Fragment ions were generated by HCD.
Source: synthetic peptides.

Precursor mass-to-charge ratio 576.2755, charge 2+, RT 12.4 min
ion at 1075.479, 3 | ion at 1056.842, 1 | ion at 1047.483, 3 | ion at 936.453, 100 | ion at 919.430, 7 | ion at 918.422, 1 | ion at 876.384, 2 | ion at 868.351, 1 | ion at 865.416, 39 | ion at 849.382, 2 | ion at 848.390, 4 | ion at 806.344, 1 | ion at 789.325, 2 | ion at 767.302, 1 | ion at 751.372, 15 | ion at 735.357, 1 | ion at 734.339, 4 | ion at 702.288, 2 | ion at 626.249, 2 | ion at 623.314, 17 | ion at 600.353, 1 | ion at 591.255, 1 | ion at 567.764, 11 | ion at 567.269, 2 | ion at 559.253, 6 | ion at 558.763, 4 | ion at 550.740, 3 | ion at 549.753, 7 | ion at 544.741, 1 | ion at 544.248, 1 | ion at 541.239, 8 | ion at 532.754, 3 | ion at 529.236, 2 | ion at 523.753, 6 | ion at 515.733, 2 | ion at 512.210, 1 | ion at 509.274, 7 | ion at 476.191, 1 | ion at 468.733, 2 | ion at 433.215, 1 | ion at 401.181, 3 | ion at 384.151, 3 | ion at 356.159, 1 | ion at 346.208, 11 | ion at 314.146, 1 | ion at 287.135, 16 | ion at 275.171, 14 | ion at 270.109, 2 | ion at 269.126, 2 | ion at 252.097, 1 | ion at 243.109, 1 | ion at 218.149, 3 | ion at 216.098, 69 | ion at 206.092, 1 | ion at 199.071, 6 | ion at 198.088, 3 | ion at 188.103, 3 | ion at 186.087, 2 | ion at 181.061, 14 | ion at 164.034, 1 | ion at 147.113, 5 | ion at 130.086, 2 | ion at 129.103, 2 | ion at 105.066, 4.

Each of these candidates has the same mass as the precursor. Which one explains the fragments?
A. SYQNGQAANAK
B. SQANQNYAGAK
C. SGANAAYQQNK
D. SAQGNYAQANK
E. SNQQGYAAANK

B, sequence SQANQNYAGAK.

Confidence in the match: confident
Ions assigned: {"y1-H2O": 129.103, "y1-NH3": 130.086, "y1": 147.113, "int. AN": 186.087, "a2": 188.103, "b2-H2O": 198.088, "b2-NH3": 199.071, "b2": 216.098, "y2": 218.149, "int. NQ": 243.109, "b3-H2O": 269.126, "b3-NH3": 270.109, "y3": 275.171, "b3": 287.135, "int. QAN": 314.146, "y4": 346.208, "b4-NH3": 384.151, "b4": 401.181, "y8²⁺": 433.215, "y9²⁺": 468.733, "y5": 509.274, "b5-NH3": 512.210, "b5": 529.236, "y10²⁺": 532.754, "precursor-H2O²⁺": 567.269, "precursor-NH3²⁺": 567.764, "y6": 623.314, "b6-NH3": 626.249, "y7": 751.372, "b7": 806.344, "y8-NH3": 848.390, "y8": 865.416, "y9-NH3": 919.430, "y9": 936.453, "y10-NH3": 1047.483}